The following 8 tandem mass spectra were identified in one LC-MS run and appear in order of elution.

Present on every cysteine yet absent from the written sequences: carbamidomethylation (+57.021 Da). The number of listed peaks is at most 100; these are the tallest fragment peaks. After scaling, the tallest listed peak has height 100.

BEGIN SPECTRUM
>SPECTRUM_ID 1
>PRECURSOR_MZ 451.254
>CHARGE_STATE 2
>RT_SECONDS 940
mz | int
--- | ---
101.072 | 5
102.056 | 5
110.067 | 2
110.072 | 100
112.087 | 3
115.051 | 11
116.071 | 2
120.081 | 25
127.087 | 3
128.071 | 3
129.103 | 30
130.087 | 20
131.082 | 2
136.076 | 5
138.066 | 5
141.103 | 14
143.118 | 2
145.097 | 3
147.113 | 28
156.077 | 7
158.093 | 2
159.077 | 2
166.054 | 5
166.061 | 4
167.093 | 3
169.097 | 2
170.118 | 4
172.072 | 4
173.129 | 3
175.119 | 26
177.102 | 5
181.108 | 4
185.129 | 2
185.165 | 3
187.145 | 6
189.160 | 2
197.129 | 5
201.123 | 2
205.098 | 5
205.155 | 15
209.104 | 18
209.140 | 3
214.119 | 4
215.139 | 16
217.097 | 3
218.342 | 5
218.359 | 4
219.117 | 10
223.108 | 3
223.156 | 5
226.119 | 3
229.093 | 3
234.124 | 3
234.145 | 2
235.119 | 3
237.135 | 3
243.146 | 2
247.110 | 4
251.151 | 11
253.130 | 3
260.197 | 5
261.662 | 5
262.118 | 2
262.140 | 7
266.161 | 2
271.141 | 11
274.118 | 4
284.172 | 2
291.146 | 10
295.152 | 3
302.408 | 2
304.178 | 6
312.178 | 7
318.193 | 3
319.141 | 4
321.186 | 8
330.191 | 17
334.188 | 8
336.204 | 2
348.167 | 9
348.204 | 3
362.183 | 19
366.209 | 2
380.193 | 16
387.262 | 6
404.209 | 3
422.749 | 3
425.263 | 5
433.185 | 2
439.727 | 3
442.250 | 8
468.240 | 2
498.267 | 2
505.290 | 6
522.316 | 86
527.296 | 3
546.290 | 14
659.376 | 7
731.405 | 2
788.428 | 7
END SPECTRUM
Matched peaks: y1 +R = 175.12 | y2 +H = 312.18 | y3 +L = 425.26 | y4 +P = 522.32 | y4(2+) = 261.66 | y5 +H = 659.38 | y5(2+) = 330.19 | b3 +ELH = 380.19 | y1-NH3 = 158.09 | y2-NH3 = 295.15 | y4-NH3 = 505.29 | b3-H2O = 362.18 | a1 = 102.06 | a2 = 215.14 | precursor-H2O(2+) = 442.25 | internal LH-CO = 223.16 | internal HP = 235.12 | internal LH = 251.15 | internal LHP = 348.20 | immonium H = 110.07 | immonium R-NH3 = 112.09
Proposed sequence: ELHPLHR (0.95)
Chemical formula: C40H64N14O10
Calculated monoisotopic mass: 900.4930 Da
Bond coverage: 5 of 6
Precursor neutral mass: 900.493 Da
Residues whose order the peaks leave open: E1-L2

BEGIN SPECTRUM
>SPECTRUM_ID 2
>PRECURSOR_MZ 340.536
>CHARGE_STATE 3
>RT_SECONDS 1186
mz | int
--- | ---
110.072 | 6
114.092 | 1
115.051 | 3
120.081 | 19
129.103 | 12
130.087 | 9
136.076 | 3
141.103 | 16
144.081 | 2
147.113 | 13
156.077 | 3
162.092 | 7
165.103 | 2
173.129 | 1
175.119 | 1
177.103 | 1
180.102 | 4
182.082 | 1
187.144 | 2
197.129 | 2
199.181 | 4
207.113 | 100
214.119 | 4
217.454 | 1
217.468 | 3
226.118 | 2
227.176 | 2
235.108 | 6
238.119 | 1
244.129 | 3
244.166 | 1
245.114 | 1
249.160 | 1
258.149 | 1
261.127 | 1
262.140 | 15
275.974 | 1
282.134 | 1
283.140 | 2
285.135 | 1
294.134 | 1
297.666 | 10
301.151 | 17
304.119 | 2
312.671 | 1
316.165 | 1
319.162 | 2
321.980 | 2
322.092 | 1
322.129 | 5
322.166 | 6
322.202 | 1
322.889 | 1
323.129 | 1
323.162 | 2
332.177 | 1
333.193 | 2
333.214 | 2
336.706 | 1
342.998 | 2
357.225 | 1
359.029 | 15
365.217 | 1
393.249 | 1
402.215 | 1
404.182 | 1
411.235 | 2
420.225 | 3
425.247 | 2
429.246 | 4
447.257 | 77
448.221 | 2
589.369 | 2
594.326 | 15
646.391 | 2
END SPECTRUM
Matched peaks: y1 +K = 147.11 | y3 +SV = 333.21 | y5 +AK[GG] = 646.39 | b2 +IL = 227.18 | y1-H2O = 129.10 | y1-NH3 = 130.09 | a2 = 199.18
Proposed sequence: ILM[Oxidation]AK[GG]SVK (0.85)
Chemical formula: C44H82N12O13S
Calculated monoisotopic mass: 1018.5845 Da
Bond coverage: 4 of 7
Precursor neutral mass: 1018.586 Da
Residues whose order the peaks leave open: A4-K5, S6-V7

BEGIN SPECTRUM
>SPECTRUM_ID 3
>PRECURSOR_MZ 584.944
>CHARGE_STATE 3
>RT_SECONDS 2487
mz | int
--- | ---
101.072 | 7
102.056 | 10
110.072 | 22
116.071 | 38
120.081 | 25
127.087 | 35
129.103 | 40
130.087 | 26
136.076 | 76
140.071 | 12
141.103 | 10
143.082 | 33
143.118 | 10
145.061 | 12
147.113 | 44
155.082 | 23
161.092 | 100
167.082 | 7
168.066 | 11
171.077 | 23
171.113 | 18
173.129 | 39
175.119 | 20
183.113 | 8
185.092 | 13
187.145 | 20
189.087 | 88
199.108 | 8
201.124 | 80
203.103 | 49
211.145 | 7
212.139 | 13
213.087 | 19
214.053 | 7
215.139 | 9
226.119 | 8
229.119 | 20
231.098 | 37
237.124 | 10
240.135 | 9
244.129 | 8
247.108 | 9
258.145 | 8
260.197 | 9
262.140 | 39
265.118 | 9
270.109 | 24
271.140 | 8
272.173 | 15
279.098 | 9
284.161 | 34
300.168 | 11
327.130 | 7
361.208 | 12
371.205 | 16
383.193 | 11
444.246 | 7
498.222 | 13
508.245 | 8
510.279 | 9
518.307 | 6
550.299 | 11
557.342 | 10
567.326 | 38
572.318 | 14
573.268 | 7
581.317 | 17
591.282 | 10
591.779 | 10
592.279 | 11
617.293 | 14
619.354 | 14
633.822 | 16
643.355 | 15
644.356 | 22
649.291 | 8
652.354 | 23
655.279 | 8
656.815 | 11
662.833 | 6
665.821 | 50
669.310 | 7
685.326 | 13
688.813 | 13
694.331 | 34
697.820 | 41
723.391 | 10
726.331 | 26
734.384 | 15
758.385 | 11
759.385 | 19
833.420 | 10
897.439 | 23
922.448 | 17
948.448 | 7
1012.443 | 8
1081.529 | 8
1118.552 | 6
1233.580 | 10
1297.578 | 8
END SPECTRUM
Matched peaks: y1 +R = 175.12 | y3 +K[GG]T = 518.31 | y4 +T = 619.35 | y5 +D = 734.38 | y6 +Y = 897.44 | y8(2+) +TM[Oxidation] = 573.27 | y11(3+) +YTI = 508.25 | b2 +TE = 231.10 | y8-CH4SO = 1081.53 | b2-H2O = 213.09 | a2 = 203.10 | immonium E = 102.06 | immonium Y = 136.08
Proposed sequence: TEYTITM[Oxidation]YDTK[GG]TR (0.90)
Chemical formula: C74H117N19O28S
Calculated monoisotopic mass: 1751.8036 Da
Bond coverage: 7 of 12
Precursor neutral mass: 1751.810 Da
Residues whose order the peaks leave open: T1-E2, Y3-I5, T6-M7, K11-T12

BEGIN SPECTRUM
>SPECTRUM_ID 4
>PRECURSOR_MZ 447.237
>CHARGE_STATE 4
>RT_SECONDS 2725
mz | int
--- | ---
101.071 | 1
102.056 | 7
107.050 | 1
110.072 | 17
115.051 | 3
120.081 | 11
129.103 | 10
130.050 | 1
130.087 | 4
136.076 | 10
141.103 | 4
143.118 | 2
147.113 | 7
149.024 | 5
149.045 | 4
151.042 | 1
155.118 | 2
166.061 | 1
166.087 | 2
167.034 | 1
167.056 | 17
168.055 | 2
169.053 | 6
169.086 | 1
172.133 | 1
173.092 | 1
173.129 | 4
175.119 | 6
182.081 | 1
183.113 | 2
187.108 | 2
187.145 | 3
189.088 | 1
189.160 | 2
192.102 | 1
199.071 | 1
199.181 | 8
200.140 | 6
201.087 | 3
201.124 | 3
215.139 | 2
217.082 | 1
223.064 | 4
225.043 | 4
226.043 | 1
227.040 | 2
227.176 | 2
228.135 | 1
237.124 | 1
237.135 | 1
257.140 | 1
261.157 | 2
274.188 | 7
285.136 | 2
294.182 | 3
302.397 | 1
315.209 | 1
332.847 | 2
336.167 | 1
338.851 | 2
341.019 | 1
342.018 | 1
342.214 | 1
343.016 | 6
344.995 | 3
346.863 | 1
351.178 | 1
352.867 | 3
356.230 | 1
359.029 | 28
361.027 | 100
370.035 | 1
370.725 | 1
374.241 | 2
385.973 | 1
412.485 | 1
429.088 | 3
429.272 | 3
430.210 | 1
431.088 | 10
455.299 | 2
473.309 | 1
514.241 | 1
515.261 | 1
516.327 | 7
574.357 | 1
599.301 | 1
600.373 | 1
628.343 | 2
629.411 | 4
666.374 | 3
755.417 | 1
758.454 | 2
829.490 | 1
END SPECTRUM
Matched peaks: y1 +R = 175.12 | y2 +V = 274.19 | y3 +K[GG] = 516.33 | y4 +I = 629.41 | y4(2+) = 315.21 | y5 +E = 758.45 | y6 +A = 829.49 | b2 +NI = 228.14 | y5-H2O(2+) = 370.73 | a2 = 200.14 | immonium E = 102.06 | immonium H = 110.07 | immonium Y = 136.08
Proposed sequence: NIVHNYSEAEIK[GG]VR (0.99)
Chemical formula: C77H124N24O25
Calculated monoisotopic mass: 1784.9169 Da
Bond coverage: 7 of 13
Precursor neutral mass: 1784.919 Da
Residues whose order the peaks leave open: N1-I2, V3-E8

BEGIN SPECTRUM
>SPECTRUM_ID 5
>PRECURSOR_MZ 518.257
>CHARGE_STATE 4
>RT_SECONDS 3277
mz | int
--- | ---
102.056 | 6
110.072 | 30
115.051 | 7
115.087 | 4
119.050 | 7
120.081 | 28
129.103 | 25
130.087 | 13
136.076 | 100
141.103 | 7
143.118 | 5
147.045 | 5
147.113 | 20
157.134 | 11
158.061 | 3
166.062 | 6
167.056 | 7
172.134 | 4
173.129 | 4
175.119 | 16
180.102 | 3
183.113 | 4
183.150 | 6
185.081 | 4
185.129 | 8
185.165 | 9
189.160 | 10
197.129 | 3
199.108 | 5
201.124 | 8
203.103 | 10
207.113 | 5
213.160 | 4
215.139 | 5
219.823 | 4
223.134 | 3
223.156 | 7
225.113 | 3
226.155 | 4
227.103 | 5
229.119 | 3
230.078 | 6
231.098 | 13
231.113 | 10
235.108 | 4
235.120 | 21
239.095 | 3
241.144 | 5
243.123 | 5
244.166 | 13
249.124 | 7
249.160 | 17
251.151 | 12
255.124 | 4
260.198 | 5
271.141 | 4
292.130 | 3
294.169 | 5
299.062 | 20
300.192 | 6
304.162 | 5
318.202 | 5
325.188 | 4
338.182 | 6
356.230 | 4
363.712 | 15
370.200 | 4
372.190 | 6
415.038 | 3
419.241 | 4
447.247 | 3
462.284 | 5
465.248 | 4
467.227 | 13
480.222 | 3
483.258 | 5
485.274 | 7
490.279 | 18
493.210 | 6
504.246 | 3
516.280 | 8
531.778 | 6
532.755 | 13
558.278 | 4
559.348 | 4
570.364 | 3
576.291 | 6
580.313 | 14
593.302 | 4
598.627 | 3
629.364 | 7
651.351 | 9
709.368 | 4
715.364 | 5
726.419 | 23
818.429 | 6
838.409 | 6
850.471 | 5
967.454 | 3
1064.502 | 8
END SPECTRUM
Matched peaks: y1 +R = 175.12 | y2 +Y = 338.18 | y3 +K[GG] = 580.31 | y4 +E = 709.37 | y5 +E = 838.41 | y6 +E = 967.45 | y7 +P = 1064.50 | y7(2+) = 532.76 | y13(3+) = 598.63 | a2 = 249.16 | internal DNIH = 480.22 | immonium E = 102.06 | immonium H = 110.07 | immonium Y = 136.08
Proposed sequence: YLDNIHLHPEEEK[GG]YR (0.99)
Chemical formula: C92H136N26O29
Calculated monoisotopic mass: 2068.9967 Da
Bond coverage: 8 of 14
Precursor neutral mass: 2068.999 Da
Residues whose order the peaks leave open: Y1-L2, D3-H8

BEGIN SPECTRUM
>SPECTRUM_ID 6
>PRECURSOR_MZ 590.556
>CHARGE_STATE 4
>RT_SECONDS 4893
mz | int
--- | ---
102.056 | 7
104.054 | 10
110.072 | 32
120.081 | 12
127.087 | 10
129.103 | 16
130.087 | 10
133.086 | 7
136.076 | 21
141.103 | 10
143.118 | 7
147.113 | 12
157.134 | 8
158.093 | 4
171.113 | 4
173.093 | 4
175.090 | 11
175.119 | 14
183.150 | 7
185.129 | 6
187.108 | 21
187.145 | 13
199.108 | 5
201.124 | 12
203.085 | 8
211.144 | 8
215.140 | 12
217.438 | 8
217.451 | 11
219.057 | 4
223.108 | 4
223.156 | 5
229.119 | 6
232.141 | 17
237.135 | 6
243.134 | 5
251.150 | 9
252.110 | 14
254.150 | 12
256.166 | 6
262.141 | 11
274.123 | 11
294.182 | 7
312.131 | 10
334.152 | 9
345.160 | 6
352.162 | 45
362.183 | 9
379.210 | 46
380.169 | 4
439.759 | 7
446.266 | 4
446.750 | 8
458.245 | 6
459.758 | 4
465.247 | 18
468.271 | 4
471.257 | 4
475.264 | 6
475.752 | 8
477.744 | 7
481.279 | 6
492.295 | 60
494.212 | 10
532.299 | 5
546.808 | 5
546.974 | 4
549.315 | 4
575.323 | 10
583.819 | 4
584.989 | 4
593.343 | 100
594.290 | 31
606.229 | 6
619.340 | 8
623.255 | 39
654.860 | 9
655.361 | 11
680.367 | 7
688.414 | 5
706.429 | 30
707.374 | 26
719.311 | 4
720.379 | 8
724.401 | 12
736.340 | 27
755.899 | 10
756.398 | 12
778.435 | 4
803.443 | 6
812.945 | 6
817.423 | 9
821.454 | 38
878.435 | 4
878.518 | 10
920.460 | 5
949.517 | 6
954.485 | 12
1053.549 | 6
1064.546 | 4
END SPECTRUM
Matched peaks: y1 +K = 147.11 | y2 +D = 262.14 | y4 +AL = 446.27 | y6 +SF = 680.37 | y7 +H = 817.42 | y8 +H = 954.49 | y8(2+) = 477.74 | y9 +V = 1053.55 | y10(2+) +L = 583.82 | y11(2+) +A = 619.34 | y12(2+) +A = 654.86 | y13(2+) +M = 720.38 | y14(2+) +A = 755.90 | b2 +NH = 252.11 | b3 +Q = 380.17 | b4 +N = 494.21 | b5 +E = 623.26 | b5(2+) = 312.13 | b6 +I = 736.34 | b8 +IA = 920.46 | y1-H2O = 129.10 | y1-NH3 = 130.09 | y5-H2O = 575.32 | b5-NH3 = 606.23 | b6-NH3 = 719.31 | internal AAL = 256.17 | internal AMA = 274.12 | internal AMAA = 345.16 | immonium E = 102.06 | immonium M = 104.05 | immonium H = 110.07 | immonium F = 120.08 | y12(2+)+i = 655.36 | y14(2+)+i = 756.40
Proposed sequence: NHQNEIIAMAALVHHSFALDK (0.99)
Chemical formula: C104H163N31O30S
Calculated monoisotopic mass: 2358.1903 Da
Bond coverage: 17 of 20
Precursor neutral mass: 2358.195 Da
Residues whose order the peaks leave open: N1-H2, S16-F17, A18-L19

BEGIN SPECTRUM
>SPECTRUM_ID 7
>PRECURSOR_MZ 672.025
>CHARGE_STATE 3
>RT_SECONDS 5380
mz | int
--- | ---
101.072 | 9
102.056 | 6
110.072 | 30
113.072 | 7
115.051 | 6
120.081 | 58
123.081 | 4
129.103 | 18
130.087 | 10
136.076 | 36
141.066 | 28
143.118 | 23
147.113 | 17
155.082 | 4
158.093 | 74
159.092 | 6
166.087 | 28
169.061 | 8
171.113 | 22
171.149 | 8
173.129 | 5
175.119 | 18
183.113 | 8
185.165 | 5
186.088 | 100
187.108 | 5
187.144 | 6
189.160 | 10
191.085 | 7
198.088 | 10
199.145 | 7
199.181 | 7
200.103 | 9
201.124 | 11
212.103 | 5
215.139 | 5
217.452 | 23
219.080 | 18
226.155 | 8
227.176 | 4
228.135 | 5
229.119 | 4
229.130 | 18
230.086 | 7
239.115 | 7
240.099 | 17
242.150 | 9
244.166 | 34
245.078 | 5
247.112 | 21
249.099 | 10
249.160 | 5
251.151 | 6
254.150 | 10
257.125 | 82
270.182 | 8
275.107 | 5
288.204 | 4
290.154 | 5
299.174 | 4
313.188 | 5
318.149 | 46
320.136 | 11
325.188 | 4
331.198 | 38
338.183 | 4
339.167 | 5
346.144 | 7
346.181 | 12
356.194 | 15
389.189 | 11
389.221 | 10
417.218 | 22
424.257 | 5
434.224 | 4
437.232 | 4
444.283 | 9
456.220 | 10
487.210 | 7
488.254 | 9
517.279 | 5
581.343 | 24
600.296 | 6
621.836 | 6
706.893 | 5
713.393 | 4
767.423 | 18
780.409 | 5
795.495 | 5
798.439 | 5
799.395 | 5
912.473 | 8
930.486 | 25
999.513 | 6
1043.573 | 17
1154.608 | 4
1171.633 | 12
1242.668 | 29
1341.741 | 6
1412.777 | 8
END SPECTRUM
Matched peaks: y1 +K = 147.11 | y2 +P = 244.17 | y3 +S = 331.20 | y4 +I = 444.28 | y5 +H = 581.34 | y6 +W = 767.42 | y7 +Y = 930.49 | y8 +L = 1043.57 | y9 +Q = 1171.63 | y10 +A = 1242.67 | y10(2+) = 621.84 | y11 +V = 1341.74 | y12 +A = 1412.78 | y12(2+) = 706.89 | y13(2+) +M[Oxidation] = 780.41 | b2 +NA = 186.09 | b3 +A = 257.13 | b4 +V = 356.19 | y1-H2O = 129.10 | y1-NH3 = 130.09 | y2-H2O = 226.16 | y3-H2O = 313.19 | y7-H2O = 912.47 | y9-NH3 = 1154.61 | b2-NH3 = 169.06 | b3-H2O = 239.12 | b3-NH3 = 240.10 | b4-H2O = 338.18 | b4-NH3 = 339.17 | a2 = 158.09 | a3 = 229.13 | internal AV-CO = 143.12 | internal AV = 171.11 | internal VV-CO = 171.15 | internal IS-CO = 173.13 | internal IS-H2O = 183.11 | internal M[Oxidation]A-CO = 191.09 | internal VV = 199.15 | internal AQ = 200.10 | internal IS = 201.12 | internal M[Oxidation]A = 219.08 | internal QL = 242.15 | internal VM[Oxidation] = 247.11 | internal HI = 251.15 | internal AVV = 270.18 | internal VAQ = 299.17 | internal VM[Oxidation]A = 318.15 | internal VVM[Oxidation] = 346.18 | internal M[Oxidation]AVA = 389.19 | internal AVVM[Oxidation] = 417.22 | internal WHI = 437.23 | internal YWH = 487.21 | internal LYWH = 600.30 | immonium Q = 101.07 | immonium H = 110.07 | immonium Y = 136.08 | immonium W = 159.09
Proposed sequence: NAAVVM[Oxidation]AVAQLYWHISPK (0.99)
Chemical formula: C93H144N24O24S
Calculated monoisotopic mass: 2013.0506 Da
Bond coverage: 16 of 17
Precursor neutral mass: 2013.053 Da
Residues whose order the peaks leave open: N1-A2

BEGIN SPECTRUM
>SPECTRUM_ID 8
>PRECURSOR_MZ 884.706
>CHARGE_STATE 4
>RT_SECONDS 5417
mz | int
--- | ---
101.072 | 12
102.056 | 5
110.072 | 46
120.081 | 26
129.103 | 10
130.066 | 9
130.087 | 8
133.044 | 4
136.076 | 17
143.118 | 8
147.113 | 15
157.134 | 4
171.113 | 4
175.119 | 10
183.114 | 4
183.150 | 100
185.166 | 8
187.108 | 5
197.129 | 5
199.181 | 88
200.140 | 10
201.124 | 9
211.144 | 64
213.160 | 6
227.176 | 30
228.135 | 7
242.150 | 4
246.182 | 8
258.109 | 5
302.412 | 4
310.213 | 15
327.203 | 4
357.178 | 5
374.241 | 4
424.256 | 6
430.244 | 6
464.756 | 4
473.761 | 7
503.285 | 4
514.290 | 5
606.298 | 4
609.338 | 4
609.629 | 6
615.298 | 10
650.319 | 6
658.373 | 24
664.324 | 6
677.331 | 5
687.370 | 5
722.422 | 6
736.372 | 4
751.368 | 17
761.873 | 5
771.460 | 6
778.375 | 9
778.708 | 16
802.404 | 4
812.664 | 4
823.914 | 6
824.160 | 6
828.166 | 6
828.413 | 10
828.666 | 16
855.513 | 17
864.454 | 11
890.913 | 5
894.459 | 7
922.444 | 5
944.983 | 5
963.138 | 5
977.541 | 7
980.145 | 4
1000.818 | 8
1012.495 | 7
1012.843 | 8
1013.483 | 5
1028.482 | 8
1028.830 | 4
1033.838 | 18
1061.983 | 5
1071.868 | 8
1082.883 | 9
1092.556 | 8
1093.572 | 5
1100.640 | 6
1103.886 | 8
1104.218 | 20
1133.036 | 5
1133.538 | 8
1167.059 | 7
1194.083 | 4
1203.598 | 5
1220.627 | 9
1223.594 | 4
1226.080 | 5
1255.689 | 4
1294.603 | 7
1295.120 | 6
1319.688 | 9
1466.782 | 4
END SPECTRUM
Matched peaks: y1 +K = 147.11 | y2 +V = 246.18 | y3 +Q = 374.24 | y4 +E = 503.29 | y5 +M[Oxidation] = 650.32 | y6 +T = 751.37 | y7 +L = 864.45 | y8 +L = 977.54 | y9 +D = 1092.56 | y10 +Q = 1220.63 | y11 +V = 1319.69 | y13(2+) +HF = 802.40 | y15(2+) +PS = 894.46 | y16(2+) +T = 944.98 | y19(2+) +CSE = 1133.04 | y21(2+) +SV = 1226.08 | y22(2+) +H = 1294.60 | y26(3+) = 1000.82 | y27(3+) +V = 1033.84 | y29(3+) +PI = 1103.89 | y29(4+) = 828.17 | b2 +II = 227.18 | y1-H2O = 129.10 | y1-NH3 = 130.09 | y6-CH4SO = 687.37 | y10-NH3 = 1203.60 | y11-CH4SO = 1255.69 | y21-CH4SO(2+) = 1194.08 | a2 = 199.18 | internal PIV = 310.21 | internal IVN = 327.20 | internal QDL = 357.18 | internal PIVN = 424.26 | internal PIVNGQ = 609.34 | immonium Q = 101.07 | immonium E = 102.06 | immonium H = 110.07 | immonium F = 120.08 | immonium C(cam) = 133.04 | y29(4+)+i = 828.41 | y29(4+)+2i = 828.67 | y29(3+)+i = 1104.22 | y19(2+)+i = 1133.54
Proposed sequence: IIPIVNGQIHSVCSETPSHFVQDLLTM[Oxidation]EQVK (0.99)
Chemical formula: C155H251N41O49S2
Calculated monoisotopic mass: 3534.7851 Da
Bond coverage: 20 of 30
Precursor neutral mass: 3534.795 Da
Residues whose order the peaks leave open: P3-I4, N6-I9, S11-V12, C13-E15, P17-S18, H19-F20

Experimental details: The sample was taken from Homo sapiens. Experimental condition: strain: U2OS; material: cells; treatment: MG132 (proteasome inhibitor); dose: 10 µM; time: 4 h; medium: DMEM with 10% fetal bovine serum; extract: diGly (K-ε-GG) antibody enrichment; fraction: pool P1. The protease here was trypsin. Setup: Q Exactive, HCD.